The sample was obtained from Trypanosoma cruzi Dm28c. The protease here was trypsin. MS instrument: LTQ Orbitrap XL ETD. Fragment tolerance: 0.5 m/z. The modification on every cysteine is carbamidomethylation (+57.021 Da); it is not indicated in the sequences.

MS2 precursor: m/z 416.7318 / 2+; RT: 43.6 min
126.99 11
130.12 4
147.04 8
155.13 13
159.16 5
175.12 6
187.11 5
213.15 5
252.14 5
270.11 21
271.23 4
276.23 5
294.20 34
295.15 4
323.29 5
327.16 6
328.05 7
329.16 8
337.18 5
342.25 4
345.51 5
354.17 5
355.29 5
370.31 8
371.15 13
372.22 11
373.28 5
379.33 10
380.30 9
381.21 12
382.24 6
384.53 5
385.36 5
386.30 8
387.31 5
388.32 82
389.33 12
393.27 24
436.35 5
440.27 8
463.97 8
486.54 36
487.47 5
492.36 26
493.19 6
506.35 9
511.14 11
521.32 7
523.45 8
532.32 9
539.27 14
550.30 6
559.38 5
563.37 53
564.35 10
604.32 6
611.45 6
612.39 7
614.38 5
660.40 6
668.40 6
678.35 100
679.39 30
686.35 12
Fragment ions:
- y1, 147.04
- y2, 294.20
- y3, 393.27
- y4, 506.35
- y5, 563.37
- y6, 678.35
- y7 2+, 388.32
- b2, 155.13
- b3, 270.11
- b4, 327.16
- b5, 440.27
- b6, 539.27
- b7, 686.35
- y1-NH3, 130.12
- y2-H2O, 276.23
- y6-H2O, 660.40
- y7-H2O 2+, 379.33
- b3-H2O, 252.14
- b6-H2O, 521.32
- b7-H2O, 668.40
- y5 iso1, 564.35
- y6 iso1, 679.39
Sequence: GPDGLVFK
Est. probability: 99%
PTMs: none
Formula: C39H61N9O11
Monoisotopic mass: 831.4491 Da
Precursor error: -0.0 ppm
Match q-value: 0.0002
Protein match: Plasma membrane ATPase (TCDM_05654, V5BDL7)
Protein's organism: Trypanosoma cruzi
Stretches of unproven order: none